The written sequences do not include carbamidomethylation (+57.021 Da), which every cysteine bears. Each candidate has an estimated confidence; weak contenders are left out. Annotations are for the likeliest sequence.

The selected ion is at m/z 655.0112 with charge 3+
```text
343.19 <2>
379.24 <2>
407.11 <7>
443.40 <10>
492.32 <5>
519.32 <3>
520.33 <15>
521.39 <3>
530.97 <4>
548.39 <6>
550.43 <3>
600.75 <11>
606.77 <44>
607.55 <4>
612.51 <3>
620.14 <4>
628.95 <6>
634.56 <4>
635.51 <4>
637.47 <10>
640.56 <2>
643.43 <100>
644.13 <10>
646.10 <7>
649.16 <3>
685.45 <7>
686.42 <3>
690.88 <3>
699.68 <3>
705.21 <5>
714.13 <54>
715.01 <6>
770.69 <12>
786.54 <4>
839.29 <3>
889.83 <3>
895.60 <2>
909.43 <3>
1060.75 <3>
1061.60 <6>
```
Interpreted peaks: 548.39 = y5 | 685.45 = y6 | 786.54 = y7 | 550.43 = y10++ | 714.13 = y13++ | 770.69 = y14++ | 839.29 = y15++ | 889.83 = y16++ | 634.56 = b6 | 519.32 = b5-H2O | 520.33 = b5-NH3 | 443.40 = y8++ or y4-H2O | 600.75 = b17-H2O+++ or b17-NH3+++ | 521.39 = b5-NH3 M+1 | 686.42 = y6 M+1
Candidate sequences:
#1 QGTHLPVMVDVTHSTGRK	secure, 99%
PTMs: none
Chemical formula: C83H139N27O26S
Mass error: +0.6 ppm
Share of listed intensity explained: 36%
Backbone bonds with an ion: 9 of 17
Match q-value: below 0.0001
Species: Staphylococcus aureus
Residues whose order the peaks leave open: Q1-G2, V7-M8, V9-V11, S14-K18

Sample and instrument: Derived from Staphylococcus aureus subsp. aureus str. Newman. The sample: strain: Newman; material: cells; medium: chemically defined medium without methionine; treatment: methionine addition after methionine deprivation; dose: 10 mM methionine; time: 240 min after methionine addition; method: Orbitrap Elite, label-free. Digested with trypsin. Which fragmentation method? CID. MS2 resolution: low (0.5 m/z tolerance).